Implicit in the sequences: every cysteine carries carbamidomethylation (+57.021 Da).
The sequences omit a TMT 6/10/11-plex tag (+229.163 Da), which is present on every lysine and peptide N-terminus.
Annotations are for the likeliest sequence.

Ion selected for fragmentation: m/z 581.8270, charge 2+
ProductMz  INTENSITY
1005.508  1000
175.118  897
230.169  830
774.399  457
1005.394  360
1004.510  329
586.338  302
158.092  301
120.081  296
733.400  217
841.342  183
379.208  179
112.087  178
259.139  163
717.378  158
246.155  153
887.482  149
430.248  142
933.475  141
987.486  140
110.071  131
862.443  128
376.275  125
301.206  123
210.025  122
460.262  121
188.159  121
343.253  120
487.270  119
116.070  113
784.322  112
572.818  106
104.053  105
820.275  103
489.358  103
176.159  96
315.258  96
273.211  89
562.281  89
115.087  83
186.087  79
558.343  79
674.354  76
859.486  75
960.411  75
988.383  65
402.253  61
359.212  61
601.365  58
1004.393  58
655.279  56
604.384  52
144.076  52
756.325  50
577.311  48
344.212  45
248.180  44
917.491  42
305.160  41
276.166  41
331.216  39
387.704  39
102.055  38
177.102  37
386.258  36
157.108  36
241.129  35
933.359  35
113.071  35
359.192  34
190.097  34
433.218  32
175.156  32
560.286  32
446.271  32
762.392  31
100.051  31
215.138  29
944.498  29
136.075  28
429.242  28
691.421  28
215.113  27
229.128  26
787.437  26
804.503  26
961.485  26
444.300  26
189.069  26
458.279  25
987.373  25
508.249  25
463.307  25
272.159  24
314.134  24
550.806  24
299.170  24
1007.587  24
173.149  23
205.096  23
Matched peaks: 175.118 (y1); 276.166 (y2); 446.271 (y4); 577.311 (y5); 733.400 (y7); 862.443 (y8); 301.206 (b1); 430.248 (b2); 487.270 (b3); 586.338 (b4); 717.378 (b5); 774.399 (b6); 887.482 (b7); 157.108 (y1-H2O); 158.092 (y1-NH3); 259.139 (y2-NH3); 429.242 (y4-NH3); 560.286 (y5-NH3); 273.211 (a1); 402.253 (a2); 558.343 (a4); 859.486 (a7); 572.818 (p-H2O^2); 272.159 (GLT internal); 102.055 (immonium E); 104.053 (immonium M); 112.087 (immonium R-NH3); 230.169 (tag ion)
Match: AEGVMGLTR, 99%
Modified residues: only the fixed ones; Elemental formula: C46[13C]4H88N13[15N]O15S; Monoisotopic mass: 1161.6379 Da; Precursor error: +1.3 ppm; Share of listed intensity explained: 45%; Backbone bonds with an ion: 8 of 8

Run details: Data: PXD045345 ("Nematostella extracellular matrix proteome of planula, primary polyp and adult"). Sampled organism(s): Nematostella vectensis. Proteins were cut into peptides with trypsin. Measurements were performed with Q Exactive as the instrument.